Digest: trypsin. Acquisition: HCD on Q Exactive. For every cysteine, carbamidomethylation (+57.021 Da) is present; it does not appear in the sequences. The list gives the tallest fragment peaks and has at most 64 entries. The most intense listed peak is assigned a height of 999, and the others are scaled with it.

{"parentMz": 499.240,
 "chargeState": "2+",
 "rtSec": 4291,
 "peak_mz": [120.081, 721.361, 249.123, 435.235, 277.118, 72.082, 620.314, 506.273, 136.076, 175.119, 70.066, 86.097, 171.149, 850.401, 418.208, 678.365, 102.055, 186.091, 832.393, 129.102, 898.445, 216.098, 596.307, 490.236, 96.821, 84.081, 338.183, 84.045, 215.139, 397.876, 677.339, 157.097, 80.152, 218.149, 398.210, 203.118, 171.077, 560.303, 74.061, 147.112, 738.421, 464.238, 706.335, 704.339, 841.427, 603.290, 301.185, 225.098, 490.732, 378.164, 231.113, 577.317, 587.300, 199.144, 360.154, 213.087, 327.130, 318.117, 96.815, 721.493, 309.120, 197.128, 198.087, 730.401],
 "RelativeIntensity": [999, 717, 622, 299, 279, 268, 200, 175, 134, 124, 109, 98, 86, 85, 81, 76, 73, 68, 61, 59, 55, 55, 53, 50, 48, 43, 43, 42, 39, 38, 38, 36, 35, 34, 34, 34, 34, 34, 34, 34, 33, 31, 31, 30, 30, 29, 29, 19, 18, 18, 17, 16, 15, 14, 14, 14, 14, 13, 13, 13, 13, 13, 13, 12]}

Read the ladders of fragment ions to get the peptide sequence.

The precursor appears at m/z 499.240 with charge 2+; its neutral mass is 996.465 Da.

Beginning at water plus a proton (19.018), read the y ions from the C-terminus:
y1 175.119: +156.101 = R
y2 338.183: +163.064 = Y
y3 435.235: +97.052 = P
y4 506.273: +71.038 = A
y5 620.314: +114.041 = N
y6 721.361: +101.047 = T
y7 850.401: +129.040 = E
Whole peptide (MH+) minus the last y ion: 147.07 = F

Start at 1.007 (a proton) and follow the b series from the N-terminus:
b2 277.118: +276.111 = a gap that may be E + F (this step gives no order)
b3 378.164: +101.046 = T

The matching peptide is FETNAPYR; 996.466 Da is its calculated mass.

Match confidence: 99%
Explained peaks: immonium F (120.081), y6 (721.361), a2 (249.123), y3 (435.235), b2 (277.118), y5 (620.314), y4 (506.273), immonium Y (136.076), y1 (175.119), immonium P (70.066), y7 (850.401), y3-NH3 (418.208), immonium E (102.055), y7-H2O (832.393), internal-TN (216.098), prec-H2O^2+ (490.236), y2 (338.183), immonium E-H2O (84.045), immonium T (74.061), y6-NH3 (704.339), y5-NH3 (603.290), prec-NH3^2+ (490.732), b3 (378.164), b3-H2O (360.154), internal-TN-H2O (198.087)